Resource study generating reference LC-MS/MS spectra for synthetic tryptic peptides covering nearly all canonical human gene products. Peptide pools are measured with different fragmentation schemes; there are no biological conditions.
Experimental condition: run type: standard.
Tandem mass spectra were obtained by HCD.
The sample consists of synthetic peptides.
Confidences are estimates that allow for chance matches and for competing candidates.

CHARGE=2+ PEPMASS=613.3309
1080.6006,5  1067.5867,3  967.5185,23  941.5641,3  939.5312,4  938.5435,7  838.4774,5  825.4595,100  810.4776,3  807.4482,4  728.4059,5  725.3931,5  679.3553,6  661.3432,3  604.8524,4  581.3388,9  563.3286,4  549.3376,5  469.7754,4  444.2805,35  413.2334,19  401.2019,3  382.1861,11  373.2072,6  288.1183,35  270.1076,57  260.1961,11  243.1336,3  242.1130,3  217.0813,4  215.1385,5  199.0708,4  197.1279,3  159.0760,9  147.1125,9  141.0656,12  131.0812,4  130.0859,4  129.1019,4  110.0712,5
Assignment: ASEIPFHPSIK (0.99)
Mods: none; Theoretical neutral mass: 1224.6503 Da; Precursor error: -2.5 ppm; Share of listed intensity explained: 85%; Bonds covered: 8 of 10
Interpreted peaks: 110.0712 [H immonium], 129.1019 [y1-H2O], 130.0859 [y1-NH3], 131.0812 [a2], 141.0656 [b2-H2O], 147.1125 [y1], 159.0760 [b2], 199.0708 [int SE-H2O], 215.1385 [int EI-CO], 217.0813 [int SE], 243.1336 [int EI], 260.1961 [y2], 270.1076 [b3-H2O], 288.1183 [b3], 373.2072 [a4], 382.1861 [int PFH], 401.2019 [b4], 413.2334 [y7(2+)], 444.2805 [y4], 469.7754 [y8(2+)], 563.3286 [y5-H2O], 581.3388 [y5], 679.3553 [int PFHPSI], 728.4059 [y6], 807.4482 [y7-H2O], 825.4595 [y7], 938.5435 [y8], 1067.5867 [y9]
Probable second peptide in the scan: ERPAAISIEIK, charge 2, m/z 613.86; its peaks: 725.3931 [b7], 838.4774 [b8], 941.5641 [y9], 967.5185 [b9], 1080.6006 [b10]